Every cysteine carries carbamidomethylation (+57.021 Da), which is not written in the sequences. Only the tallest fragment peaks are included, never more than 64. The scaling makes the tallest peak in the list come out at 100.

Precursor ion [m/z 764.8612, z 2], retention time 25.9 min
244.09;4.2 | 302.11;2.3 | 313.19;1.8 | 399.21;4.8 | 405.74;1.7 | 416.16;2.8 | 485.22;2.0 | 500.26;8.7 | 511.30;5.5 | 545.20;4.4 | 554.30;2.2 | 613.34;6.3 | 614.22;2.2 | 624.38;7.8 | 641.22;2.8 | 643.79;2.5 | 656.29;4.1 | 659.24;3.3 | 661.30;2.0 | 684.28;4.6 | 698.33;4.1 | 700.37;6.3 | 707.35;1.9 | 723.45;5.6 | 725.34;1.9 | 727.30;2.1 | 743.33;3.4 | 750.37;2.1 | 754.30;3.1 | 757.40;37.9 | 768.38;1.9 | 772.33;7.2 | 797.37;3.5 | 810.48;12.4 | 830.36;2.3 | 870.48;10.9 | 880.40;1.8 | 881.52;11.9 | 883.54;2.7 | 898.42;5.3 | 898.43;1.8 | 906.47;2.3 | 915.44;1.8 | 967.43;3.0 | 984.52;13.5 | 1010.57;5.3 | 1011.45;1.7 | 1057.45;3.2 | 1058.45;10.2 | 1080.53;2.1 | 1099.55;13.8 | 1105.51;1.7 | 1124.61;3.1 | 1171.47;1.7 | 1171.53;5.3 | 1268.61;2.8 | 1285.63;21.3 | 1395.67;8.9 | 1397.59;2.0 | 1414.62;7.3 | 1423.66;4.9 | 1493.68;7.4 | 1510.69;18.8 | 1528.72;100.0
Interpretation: DQWDNLGSLTHSR (prob. 0.99)
Modifications: none
Formula: C64H97N21O23
Monoisotopic mass: 1527.7066 Da
Intensity explained: 59%
Cleavages seen: 10 of 12
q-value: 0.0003
Protein: Alpha-actinin-4 (Actn4, P57780)
Location: 501-513
Specificity: one end was not made by the enzyme
Assigned peaks: 244.09 is b2, 399.21 is y3, 416.16 is internal WDN, 500.26 is y4, 545.20 is b4, 613.34 is y5, 659.24 is b5, 698.33 is y12-H2O++, 700.37 is y6, 707.35 is y12++, 757.40 is y7, 772.33 is b6, 870.48 is y8, 984.52 is y9, 1011.45 is b9-H2O, 1099.55 is y10, 1268.61 is y11-NH3, 1285.63 is y11, 1395.67 is y12-H2O, 1528.72 is prec

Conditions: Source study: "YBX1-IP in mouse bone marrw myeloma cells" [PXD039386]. Sampled organism(s): Mus musculus. Conditions of this sample: material: bone marrow myeloma cells; treatment: immunoprecipitation with anti-YBX1 antibody; extract: YBX1 immunoprecipitate, in-gel trypsin digest. Proteolytic enzyme: trypsin. For these measurements the instrument was Q Exactive HF and fragmentation was done by CID.